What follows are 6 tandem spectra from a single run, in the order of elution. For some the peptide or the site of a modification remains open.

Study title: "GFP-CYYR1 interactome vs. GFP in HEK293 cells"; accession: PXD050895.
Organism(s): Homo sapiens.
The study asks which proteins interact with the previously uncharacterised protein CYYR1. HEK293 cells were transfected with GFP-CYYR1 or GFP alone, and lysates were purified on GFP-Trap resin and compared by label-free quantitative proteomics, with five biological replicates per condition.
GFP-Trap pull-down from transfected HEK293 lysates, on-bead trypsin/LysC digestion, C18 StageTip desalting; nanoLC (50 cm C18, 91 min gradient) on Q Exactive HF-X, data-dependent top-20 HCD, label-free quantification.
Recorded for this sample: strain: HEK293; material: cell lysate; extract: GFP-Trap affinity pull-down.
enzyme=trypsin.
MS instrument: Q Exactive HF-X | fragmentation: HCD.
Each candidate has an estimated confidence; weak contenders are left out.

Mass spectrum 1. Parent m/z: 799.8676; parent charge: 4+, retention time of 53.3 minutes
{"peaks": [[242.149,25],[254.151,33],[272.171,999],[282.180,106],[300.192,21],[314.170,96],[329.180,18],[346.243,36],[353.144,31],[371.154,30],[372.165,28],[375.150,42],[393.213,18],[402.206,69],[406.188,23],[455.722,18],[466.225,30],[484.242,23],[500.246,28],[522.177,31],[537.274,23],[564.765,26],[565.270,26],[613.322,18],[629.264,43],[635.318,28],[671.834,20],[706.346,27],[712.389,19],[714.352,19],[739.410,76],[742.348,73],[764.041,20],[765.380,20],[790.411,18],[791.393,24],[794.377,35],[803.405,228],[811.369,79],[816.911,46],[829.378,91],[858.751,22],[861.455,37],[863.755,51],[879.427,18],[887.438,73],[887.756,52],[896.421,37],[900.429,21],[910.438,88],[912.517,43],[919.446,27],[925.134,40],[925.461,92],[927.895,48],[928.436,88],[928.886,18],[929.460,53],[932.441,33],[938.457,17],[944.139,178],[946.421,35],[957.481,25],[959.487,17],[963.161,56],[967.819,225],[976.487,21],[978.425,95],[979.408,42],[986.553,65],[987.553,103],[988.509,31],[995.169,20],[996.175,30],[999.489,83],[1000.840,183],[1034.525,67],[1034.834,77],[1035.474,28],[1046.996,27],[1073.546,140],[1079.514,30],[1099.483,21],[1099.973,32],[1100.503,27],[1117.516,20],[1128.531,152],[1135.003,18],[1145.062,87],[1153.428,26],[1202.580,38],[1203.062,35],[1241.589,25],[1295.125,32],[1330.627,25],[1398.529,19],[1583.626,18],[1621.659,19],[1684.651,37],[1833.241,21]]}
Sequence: AYHEQLSVAEITNACFEPANQM(diox)VKCDPR
P(correct): 0.20
Also possible: AYHEQLSVAEITNAC(diox)FEPANQMVKCDPR (prob. 0.10); AYHEQLSVAEITNACFEPANQMVKC(diox)DPR (prob. 0.05); other (prob. 0.65)
These differ only in where the modification sits.
Precursor neutral mass: 3195.441 Da
Assignments (top candidate):
| m/z | ion |
|---|---|
| 272.17 | y2 |
| 1128.53 | b10 |
| 282.18 | int(LSV-H2O) |
| 314.17 | int(AEI) |
| 978.43 | y17²⁺ |
| 829.38 | b7 |
| 928.44 | b8 |
| 910.44 | b8-H2O |
| 999.49 | b9 |
| 811.37 | b7-H2O |
| 742.35 | b6 |
| 927.90 | y16²⁺ |
| 629.26 | b5 |
| 500.25 | b9²⁺ |
| 372.17 | b3 |
| 565.27 | b10²⁺ iso1 |
| 564.77 | b10²⁺ |
| 406.19 | b7-H2O²⁺ |
| 300.19 | int(LSV) |
| 1099.48 | y19²⁺ |
| 671.83 | b12²⁺ |
| 714.35 | a6 |
| 329.18 | int(QLS) |
| 1135.00 | y20²⁺ |
| 455.72 | b8-H2O²⁺ |

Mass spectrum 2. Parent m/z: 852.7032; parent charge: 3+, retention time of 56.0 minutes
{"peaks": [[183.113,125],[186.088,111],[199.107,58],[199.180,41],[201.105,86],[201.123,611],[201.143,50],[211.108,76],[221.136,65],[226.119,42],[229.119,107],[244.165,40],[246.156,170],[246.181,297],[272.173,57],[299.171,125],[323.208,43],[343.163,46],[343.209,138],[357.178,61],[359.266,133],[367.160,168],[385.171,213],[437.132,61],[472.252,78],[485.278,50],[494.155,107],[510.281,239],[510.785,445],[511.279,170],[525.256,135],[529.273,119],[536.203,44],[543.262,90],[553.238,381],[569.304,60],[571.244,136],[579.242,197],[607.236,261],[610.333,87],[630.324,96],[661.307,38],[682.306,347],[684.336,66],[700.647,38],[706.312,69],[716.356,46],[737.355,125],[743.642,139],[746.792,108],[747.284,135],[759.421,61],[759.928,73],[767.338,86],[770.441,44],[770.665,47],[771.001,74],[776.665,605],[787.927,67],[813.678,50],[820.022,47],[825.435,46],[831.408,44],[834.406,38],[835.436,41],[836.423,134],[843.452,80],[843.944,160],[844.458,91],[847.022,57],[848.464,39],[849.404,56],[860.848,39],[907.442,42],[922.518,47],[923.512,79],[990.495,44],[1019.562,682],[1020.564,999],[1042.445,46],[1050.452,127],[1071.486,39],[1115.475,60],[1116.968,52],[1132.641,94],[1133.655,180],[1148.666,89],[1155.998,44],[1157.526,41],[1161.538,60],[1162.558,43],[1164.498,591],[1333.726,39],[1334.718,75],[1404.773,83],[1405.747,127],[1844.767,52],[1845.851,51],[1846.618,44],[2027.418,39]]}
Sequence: EVPMCSDPE(-h2o)PRQEVPM(ox)CTGPEAR
P(correct): 0.15
Also possible: EVPMCSDPEPRQE(-h2o)VPM(ox)CTGPEAR (prob. 0.15); other (prob. 0.70)
These differ only in where the modification sits.
Precursor neutral mass: 2555.088 Da
Assignments (top candidate):
| m/z | ion |
|---|---|
| 201.12 | a2 |
| 776.67 | y21³⁺ |
| 1164.50 | y21²⁺ |
| 246.16 | y2 |
| 1050.45 | y19²⁺ |
| 529.27 | y5 |
| 229.12 | b2 |
| 630.32 | y6 |
| 472.25 | y4 |
| 211.11 | b2-H2O |
| 847.02 | p-NH3³⁺ |
| 1845.85 | y17-CH4SO |

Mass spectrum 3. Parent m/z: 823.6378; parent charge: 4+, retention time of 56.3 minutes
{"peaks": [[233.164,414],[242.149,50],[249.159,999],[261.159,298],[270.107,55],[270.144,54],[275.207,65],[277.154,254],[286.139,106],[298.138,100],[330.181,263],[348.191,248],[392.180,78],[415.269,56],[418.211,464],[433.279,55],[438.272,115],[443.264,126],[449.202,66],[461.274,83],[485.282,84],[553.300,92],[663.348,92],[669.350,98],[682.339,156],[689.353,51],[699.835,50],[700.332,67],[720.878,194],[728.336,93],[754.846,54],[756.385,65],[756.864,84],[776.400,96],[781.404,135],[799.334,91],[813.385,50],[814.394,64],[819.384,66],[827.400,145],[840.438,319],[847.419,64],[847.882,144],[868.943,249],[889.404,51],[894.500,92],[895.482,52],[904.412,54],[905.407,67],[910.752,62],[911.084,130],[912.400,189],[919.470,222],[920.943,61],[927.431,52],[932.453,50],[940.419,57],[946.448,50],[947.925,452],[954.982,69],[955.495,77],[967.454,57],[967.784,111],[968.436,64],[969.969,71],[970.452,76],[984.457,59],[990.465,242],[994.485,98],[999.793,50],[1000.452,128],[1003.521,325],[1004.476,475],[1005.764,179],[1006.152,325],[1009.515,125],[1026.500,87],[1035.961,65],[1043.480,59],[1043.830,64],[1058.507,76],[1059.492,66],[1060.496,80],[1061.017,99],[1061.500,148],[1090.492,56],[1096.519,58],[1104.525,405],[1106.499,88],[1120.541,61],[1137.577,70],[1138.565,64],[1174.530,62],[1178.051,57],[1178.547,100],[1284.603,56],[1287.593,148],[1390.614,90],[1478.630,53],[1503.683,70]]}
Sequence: YLDGLTAERTSQN(deam)SELNNM(ox)QDLVEDYKK
P(correct): 0.40
Also possible: YLDGLTAERTSQ(deam)NSELNNM(ox)QDLVEDYKK (prob. 0.35); YLDGLTAERTSQNSELNNM(ox)QDLVEDYKK isolated at M+1 (prob. 0.05); YLDGLTAERTSQNSELN(deam)NM(ox)QDLVEDYKK (prob. 0.05)
Precursor neutral mass: 3290.522 Da
Assignments (top candidate):
| m/z | ion |
|---|---|
| 249.16 | a2 |
| 1004.48 | b18²⁺ |
| 277.15 | b2 |
| 682.34 | y5 |
| 781.40 | y6 |
| 911.08 | y23³⁺ iso1 |
| 1009.52 | y8 |
| 438.27 | y3 |
| 967.78 | y25³⁺ iso1 |
| 286.14 | int(LDG) |
| 894.50 | y7 |
| 553.30 | y4 |
| 663.35 | b6 |
| 756.86 | y12²⁺ |
| 392.18 | b3 |
| 970.45 | y16-NH3²⁺ |
| 1137.58 | y9 |
| 700.33 | y11²⁺ iso1 |
| 819.38 | p-NH3⁴⁺ |
| 449.20 | b4 |
| 275.21 | y2 |
| 910.75 | y23³⁺ |
| 1120.54 | y9-NH3 |
| 1043.48 | y27³⁺ |
| 967.45 | y25³⁺ |
| 1284.60 | y10 |
| 699.84 | y11²⁺ |
| 813.39 | y13²⁺ |

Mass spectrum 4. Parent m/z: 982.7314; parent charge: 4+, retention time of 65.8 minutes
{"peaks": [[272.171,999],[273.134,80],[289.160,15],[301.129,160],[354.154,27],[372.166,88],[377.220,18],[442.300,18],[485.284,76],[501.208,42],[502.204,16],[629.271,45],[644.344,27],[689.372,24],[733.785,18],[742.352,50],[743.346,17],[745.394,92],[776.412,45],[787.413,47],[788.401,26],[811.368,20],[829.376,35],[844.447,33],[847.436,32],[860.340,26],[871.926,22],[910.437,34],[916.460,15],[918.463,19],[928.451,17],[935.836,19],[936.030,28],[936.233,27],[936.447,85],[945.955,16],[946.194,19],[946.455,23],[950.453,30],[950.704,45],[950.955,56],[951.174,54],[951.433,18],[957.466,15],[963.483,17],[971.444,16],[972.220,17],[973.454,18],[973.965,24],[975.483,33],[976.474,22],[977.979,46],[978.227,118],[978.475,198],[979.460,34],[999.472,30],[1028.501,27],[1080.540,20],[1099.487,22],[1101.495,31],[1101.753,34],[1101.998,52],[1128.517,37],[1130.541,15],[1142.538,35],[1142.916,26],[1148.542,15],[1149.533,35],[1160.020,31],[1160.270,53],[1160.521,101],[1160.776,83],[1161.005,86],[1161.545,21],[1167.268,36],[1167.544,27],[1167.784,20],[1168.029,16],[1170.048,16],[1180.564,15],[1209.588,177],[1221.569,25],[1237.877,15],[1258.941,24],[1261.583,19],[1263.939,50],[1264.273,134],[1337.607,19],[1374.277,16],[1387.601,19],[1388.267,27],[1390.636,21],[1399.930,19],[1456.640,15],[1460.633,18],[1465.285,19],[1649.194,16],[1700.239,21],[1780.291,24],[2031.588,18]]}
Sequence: HYSNWETVLILEELRGDEGTRSQRPEESEPLEK isolated at M+1
P(correct): 0.55
Also possible: other (prob. 0.45)
Precursor neutral mass: 3926.896 Da (M+1 peak)
Assignments:
| m/z | ion |
|---|---|
| 978.48 | p-NH3⁴⁺ iso1 |
| 1209.59 | y31³⁺ |
| 301.13 | b2 |
| 1264.27 | y32³⁺ iso1 |
| 978.23 | p-NH3⁴⁺ |
| 936.45 | y16²⁺ |
| 273.13 | a2 |
| 1263.94 | y32³⁺ |
| 977.98 | p-H2O⁴⁺ |
| 1028.50 | b17²⁺ |
| 871.93 | y15²⁺ |
| 1080.54 | y28³⁺ |
| 502.20 | b4 |
| 1148.54 | y20-NH3²⁺ |
| 957.47 | b24³⁺ |

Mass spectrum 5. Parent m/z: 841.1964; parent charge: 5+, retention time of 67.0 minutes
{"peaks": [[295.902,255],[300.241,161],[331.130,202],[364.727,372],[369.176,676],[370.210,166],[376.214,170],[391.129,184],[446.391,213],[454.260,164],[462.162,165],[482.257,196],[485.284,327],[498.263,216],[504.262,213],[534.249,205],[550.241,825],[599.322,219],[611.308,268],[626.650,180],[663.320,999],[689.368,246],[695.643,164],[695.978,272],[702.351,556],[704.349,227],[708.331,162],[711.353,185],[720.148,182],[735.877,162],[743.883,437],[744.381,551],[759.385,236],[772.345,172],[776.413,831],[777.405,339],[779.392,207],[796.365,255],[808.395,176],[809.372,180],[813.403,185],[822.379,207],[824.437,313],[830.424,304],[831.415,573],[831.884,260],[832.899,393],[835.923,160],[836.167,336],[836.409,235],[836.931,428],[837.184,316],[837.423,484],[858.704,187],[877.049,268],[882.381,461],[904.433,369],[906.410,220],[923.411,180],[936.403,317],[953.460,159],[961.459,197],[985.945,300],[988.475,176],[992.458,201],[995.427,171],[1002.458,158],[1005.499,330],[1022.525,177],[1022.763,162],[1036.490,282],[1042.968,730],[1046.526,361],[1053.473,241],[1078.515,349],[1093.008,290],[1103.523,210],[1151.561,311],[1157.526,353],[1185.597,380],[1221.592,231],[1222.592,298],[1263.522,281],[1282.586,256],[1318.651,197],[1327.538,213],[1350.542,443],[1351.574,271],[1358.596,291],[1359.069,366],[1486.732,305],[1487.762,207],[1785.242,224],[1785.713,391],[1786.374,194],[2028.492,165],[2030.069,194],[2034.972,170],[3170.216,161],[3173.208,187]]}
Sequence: NHEEEMKDLRNVSTGDVNVEM(diox)NAAPGVDLTQLLNNM(ox)R
P(correct): 0.30
Also possible: NHEEEM(diox)KDLRNVSTGDVNVEMNAAPGVDLTQLLNNM(ox)R (prob. 0.05); other (prob. 0.65)
These differ only in where the modification sits.
Precursor neutral mass: 4200.946 Da
Assignments (top candidate):
| m/z | ion |
|---|---|
| 663.32 | y5 |
| 776.41 | y6 |
| 550.24 | y4 |
| 369.18 | int(PGVD) |
| 744.38 | y13²⁺ iso1 |
| 882.38 | b23³⁺ |
| 743.88 | y13²⁺ |
| 1005.50 | y8 |
| 1222.59 | y22-H2O²⁺ |
| 1358.60 | b24²⁺ |
| 1282.59 | b10 |
| 759.39 | y6-NH3 |
| 599.32 | y5-CH4SO |
| 779.39 | y14²⁺ |
| 482.26 | int(PGVDL) |
| 858.70 | b22³⁺ |
| 988.48 | y8-NH3 |
| 2034.97 | y18 |
| 953.46 | y17²⁺ |

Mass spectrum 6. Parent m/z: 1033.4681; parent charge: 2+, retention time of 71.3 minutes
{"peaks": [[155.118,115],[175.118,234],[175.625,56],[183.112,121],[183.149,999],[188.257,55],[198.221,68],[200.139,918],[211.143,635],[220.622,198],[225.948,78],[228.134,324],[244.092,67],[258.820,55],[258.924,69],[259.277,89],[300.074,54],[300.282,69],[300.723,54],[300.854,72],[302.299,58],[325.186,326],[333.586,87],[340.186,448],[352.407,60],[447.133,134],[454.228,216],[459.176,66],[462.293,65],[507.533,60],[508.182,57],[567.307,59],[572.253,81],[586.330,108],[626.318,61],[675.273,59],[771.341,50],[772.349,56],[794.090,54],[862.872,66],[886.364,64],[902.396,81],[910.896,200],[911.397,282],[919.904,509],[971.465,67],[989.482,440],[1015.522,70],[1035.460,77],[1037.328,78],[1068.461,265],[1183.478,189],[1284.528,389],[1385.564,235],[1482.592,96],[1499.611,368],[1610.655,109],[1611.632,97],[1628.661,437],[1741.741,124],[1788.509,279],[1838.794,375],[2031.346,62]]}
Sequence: NLPIENTTDCLST(-h2o)M(ox)ASVCR
P(correct): 0.35
Also possible: NLPIENTTDCLSTM(ox)AS(-h2o)VCR (prob. 0.25); NLPIENTTDCLS(-h2o)TM(ox)ASVCR (prob. 0.25); other (prob. 0.15)
These differ only in where the modification sits.
Precursor neutral mass: 2064.922 Da
Assignments (top candidate):
| m/z | ion |
|---|---|
| 183.15 | int(LP-CO) |
| 200.14 | a2 |
| 211.14 | int(LP) |
| 919.90 | y17²⁺ |
| 340.19 | int(PIE) |
| 1628.66 | y15 |
| 1284.53 | y12 |
| 1838.79 | y17 |
| 1499.61 | y14 |
| 325.19 | b3 |
| 228.13 | b2 |
| 911.40 | y17-NH3²⁺ |
| 1068.46 | y10 |
| 1385.56 | y13 |
| 175.12 | y1 |
| 454.23 | int(PIEN) |
| 910.90 | y17-H2O²⁺ |
| 1183.48 | y11 |
| 1741.74 | y16 |
| 1610.66 | y15-H2O |
| 1611.63 | y15-NH3 |
| 1482.59 | y14-NH3 |
| 244.09 | int(EN) |
| 862.87 | y16-NH3²⁺ |
| 567.31 | b5 |